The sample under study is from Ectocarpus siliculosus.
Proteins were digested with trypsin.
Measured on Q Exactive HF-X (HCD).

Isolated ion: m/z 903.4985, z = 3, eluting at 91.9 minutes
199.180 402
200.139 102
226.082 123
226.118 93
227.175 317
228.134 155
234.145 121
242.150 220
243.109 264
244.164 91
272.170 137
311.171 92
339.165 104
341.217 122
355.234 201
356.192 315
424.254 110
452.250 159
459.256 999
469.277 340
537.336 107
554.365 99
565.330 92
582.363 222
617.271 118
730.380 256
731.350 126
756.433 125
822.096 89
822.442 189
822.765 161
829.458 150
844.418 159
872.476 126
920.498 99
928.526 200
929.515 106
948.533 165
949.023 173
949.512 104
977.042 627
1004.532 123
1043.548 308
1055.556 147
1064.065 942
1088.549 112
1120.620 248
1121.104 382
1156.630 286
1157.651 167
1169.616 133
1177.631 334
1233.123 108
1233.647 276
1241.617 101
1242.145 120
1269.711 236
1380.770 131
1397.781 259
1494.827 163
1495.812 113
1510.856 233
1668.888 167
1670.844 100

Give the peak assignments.
234.145 -> y2 | 459.256 -> y4 | 730.380 -> y6 | 829.458 -> y7 | 928.526 -> y8 | 1043.548 -> y9 | 1156.630 -> y10 | 1269.711 -> y11 | 1397.781 -> y12 | 1510.856 -> y13 | 948.533 -> y17^2 | 977.042 -> y18^2 | 1064.065 -> y19^2 | 1120.620 -> y20^2 | 1177.631 -> y21^2 | 227.175 -> b2 | 355.234 -> b3 | 469.277 -> b4 | 582.363 -> b5 | 1055.556 -> y19-NH3^2 | 452.250 -> b4-NH3 | 565.330 -> b5-NH3 | 199.180 -> a2 | 554.365 -> a5 | 200.139 -> int(NL-CO) | 226.118 -> int(PQ) | 228.134 -> int(NL) | 242.150 -> int(LQ) | 243.109 -> int(QN) | 341.217 -> int(NII) | 356.192 -> int(LQN)

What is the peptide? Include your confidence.
ILQNLC(pam)GGTNIIQLLDVVRDPQSK
Conf.: high

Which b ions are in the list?
b2, b3, b4 and b5.